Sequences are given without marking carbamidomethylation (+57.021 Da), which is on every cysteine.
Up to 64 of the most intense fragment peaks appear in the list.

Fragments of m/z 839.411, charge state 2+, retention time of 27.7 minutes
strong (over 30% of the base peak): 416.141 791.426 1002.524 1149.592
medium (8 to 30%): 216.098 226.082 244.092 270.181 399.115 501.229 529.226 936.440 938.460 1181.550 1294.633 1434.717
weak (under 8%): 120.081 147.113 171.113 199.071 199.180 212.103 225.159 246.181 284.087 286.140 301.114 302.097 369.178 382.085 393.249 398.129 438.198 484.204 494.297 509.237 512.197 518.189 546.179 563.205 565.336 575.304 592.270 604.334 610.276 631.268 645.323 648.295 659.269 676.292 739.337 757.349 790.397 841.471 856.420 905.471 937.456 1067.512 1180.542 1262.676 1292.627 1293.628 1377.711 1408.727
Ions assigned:
* 147.11 = y(1) +K
* 246.18 = y(2) +V
* 393.25 = y(3) +F
* 494.30 = y(4) +T
* 565.34 = y(5) +A
* 791.43 = y(7) +PE
* 905.47 = y(8) +N
* 1002.52 = y(9) +P
* 1149.59 = y(10) +F
* 575.30 = y(10) 2+
* 1262.68 = y(11) +I
* 1377.71 = y(12) +N(deam)
* 1434.72 = y(13) +G
* 244.09 = b(2) +NE
* 301.11 = b(3) +G
* 416.14 = b(4) +N(deam)
* 529.23 = b(5) +I
* 676.29 = b(6) +F
* 226.08 = b(2)-H2O
* 284.09 = b(3)-NH3
* 398.13 = b(4)-H2O
* 399.12 = b(4)-NH3
* 512.20 = b(5)-NH3
* 659.27 = b(6)-NH3
* 216.10 = a(2)
* 501.23 = a(5)
* 648.30 = a(6)
* 212.10 = internal PN
* 286.14 = internal GN(deam)I
* 302.10 = internal EGN(deam)
* 438.20 = internal PNPE
* 509.24 = internal PNPEA
* 645.32 = internal PEATFV
* 120.08 = F immonium
Rank 1: NEGN(deam)IFPNPEATFVK [0.99]
Calculated monoisotopic mass: 1676.8046 Da; Intensity explained: 72%; Cleavages seen: 12 of 14; From protein: FACT complex subunit SPT16 (SUPT16H, Q9Y5B9); Residues: 582-596; Organism: Homo sapiens; Precursor neutral mass: 1676.807 Da; Order not fixed by the main ion series: N1-E2, P9-E10

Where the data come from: Origin (species): Homo sapiens. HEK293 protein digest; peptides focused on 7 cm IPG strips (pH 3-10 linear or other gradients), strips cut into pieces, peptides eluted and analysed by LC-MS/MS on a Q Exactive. Sample conditions: run type: fraction series; strain: HEK293; material: cells; fraction: 08. The proteins underwent trypsin digestion. Acquired with HCD fragmentation.